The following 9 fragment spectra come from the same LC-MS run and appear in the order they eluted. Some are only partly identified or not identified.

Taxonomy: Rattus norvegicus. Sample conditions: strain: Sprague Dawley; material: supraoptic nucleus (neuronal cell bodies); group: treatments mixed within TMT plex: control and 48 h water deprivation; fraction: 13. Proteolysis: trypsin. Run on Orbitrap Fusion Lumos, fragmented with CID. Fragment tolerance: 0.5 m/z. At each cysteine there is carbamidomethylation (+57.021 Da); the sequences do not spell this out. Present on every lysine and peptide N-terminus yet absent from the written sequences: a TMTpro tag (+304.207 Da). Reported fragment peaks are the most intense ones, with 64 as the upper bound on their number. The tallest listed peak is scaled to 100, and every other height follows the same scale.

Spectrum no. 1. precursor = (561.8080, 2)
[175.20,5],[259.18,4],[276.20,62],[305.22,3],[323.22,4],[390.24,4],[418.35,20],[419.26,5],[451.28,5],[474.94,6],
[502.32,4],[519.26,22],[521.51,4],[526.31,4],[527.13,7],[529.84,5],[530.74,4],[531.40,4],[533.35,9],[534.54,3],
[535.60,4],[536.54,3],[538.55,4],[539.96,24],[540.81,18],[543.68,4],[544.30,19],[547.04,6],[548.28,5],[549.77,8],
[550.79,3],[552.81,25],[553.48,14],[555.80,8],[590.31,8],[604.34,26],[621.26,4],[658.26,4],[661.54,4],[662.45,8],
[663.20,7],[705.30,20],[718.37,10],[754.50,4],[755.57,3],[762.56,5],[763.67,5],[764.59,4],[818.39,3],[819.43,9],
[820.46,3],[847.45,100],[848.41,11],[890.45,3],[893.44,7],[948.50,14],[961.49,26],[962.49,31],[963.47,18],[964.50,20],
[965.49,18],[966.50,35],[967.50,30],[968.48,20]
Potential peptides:
* LGENETR (0.75)
Fragment annotation:
175.20: y1
259.18: y2-NH3
276.20: y2
390.24: a1
418.35: b1
419.26: b1+i
502.32: y4-NH3
519.26: y4
552.81: prec-H2O^2
604.34: b3
705.30: y6
718.37: b4
819.43: a5
847.45: b5
848.41: b5+i
948.50: b6

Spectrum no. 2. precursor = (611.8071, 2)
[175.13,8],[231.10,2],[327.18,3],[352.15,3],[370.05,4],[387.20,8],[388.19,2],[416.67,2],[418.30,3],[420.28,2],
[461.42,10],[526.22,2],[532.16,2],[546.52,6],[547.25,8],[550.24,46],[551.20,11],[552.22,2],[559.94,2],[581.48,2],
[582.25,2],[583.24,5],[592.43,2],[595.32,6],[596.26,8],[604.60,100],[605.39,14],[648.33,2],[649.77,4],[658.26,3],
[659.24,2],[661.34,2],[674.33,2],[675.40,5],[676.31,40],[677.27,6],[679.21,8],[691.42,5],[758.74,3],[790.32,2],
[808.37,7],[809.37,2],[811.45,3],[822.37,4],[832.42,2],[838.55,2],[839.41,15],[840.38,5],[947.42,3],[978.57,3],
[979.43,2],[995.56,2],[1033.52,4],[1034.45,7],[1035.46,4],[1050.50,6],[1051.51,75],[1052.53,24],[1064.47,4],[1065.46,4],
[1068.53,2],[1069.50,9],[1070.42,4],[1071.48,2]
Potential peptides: none found

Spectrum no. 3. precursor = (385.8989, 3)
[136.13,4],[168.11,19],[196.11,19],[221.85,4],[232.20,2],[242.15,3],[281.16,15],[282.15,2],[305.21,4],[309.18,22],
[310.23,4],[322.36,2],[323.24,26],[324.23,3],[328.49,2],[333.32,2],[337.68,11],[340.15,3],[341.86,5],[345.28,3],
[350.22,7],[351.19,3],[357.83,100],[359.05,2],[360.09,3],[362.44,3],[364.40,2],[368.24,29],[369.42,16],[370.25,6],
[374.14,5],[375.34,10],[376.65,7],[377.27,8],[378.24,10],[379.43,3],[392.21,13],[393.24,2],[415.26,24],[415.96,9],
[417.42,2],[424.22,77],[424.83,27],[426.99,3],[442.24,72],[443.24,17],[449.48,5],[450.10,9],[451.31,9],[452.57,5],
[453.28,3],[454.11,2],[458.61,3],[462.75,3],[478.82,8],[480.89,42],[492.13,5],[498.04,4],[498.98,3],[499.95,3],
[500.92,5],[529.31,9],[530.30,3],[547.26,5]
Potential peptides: unknown

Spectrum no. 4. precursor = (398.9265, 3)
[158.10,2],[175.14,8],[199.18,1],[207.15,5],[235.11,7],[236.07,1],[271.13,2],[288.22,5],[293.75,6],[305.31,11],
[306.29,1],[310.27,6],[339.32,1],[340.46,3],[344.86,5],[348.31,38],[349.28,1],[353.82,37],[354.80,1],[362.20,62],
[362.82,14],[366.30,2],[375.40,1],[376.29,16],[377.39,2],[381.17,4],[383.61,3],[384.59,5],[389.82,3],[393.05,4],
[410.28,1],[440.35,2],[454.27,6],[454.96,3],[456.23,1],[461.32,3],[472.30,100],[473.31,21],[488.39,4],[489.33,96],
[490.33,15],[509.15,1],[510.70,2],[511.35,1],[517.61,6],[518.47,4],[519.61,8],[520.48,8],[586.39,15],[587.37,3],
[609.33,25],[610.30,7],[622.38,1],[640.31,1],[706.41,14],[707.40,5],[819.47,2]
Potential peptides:
* RFVLLSR (0.40)
* RFVLSLR (0.05)
Fragment annotation for the leading candidate:
175.14: y1
461.32: b1
488.39: y4

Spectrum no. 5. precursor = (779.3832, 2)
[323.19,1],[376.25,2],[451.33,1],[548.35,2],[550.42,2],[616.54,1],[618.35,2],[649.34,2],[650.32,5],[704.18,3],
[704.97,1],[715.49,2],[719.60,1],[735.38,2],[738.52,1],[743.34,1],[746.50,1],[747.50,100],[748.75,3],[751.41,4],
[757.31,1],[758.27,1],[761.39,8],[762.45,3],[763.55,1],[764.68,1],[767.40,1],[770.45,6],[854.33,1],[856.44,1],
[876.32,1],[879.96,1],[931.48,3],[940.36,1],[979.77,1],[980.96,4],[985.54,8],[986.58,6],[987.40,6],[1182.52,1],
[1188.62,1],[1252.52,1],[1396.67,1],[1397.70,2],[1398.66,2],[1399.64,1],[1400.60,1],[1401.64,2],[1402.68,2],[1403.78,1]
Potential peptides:
* ALETQM[Oxidation]EEMR (0.75)
* ALETQMEEM[Oxidation]R (0.15)
Fragment annotation for the leading candidate:
618.35: b3
770.45: prec-H2O^2

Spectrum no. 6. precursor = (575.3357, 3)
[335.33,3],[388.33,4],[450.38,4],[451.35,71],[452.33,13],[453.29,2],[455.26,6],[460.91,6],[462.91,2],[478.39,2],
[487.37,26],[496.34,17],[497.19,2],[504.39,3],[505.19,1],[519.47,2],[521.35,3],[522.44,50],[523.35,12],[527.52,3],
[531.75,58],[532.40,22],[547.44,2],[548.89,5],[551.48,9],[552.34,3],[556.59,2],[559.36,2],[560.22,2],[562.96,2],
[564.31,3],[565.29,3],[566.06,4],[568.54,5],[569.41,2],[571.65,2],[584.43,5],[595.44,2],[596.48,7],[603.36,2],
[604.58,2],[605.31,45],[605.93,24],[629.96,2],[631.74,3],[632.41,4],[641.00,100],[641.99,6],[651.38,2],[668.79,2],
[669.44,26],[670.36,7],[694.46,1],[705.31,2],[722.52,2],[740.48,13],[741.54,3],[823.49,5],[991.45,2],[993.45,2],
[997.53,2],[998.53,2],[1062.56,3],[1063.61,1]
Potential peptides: unidentified

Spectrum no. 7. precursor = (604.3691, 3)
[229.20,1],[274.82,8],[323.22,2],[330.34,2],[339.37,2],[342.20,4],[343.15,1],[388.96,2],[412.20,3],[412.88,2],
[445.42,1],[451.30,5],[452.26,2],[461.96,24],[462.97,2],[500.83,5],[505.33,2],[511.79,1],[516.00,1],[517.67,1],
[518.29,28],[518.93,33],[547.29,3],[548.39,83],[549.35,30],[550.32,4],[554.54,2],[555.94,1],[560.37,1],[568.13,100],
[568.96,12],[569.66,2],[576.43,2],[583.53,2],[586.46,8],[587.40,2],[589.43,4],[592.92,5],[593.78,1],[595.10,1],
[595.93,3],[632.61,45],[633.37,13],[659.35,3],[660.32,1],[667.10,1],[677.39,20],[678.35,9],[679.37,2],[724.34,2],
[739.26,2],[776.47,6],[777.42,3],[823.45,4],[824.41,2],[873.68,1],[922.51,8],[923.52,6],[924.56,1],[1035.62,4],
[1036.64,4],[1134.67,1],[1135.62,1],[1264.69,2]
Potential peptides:
* PFLLFLMGHK (0.80)
Fragment annotation:
451.30: y1
452.26: y1+i
461.96: b5^2
518.29: b6^2
518.93: y6^2
776.47: y4
777.42: y4+i
922.51: b5
923.52: b5+i
1035.62: b6
1036.64: y6

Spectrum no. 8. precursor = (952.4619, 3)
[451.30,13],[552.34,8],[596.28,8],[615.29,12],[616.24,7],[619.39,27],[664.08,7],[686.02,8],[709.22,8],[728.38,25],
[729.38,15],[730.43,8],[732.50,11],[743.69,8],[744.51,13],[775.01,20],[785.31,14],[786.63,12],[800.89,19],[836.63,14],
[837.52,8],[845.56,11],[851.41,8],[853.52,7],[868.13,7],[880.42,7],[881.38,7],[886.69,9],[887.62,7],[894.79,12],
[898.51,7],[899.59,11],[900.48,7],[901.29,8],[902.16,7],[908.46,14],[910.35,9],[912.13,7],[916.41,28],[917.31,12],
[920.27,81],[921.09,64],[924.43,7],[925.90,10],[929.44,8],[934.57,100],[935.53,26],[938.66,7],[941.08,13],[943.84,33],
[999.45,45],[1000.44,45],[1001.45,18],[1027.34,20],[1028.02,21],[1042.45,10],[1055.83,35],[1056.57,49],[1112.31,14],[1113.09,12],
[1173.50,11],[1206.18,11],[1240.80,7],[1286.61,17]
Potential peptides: not identified

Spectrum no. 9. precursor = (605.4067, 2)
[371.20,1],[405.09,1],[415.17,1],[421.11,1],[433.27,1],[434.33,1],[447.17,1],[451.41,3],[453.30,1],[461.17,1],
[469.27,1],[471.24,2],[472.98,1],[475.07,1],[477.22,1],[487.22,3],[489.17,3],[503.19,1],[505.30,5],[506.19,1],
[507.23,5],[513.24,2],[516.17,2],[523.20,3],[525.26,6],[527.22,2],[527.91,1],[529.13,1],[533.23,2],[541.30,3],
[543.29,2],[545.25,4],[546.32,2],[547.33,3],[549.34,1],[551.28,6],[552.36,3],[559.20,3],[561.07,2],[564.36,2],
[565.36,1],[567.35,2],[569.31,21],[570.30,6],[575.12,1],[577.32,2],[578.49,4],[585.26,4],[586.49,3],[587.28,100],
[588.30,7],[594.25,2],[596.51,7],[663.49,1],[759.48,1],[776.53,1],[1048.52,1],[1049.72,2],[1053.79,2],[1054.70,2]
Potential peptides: no confident match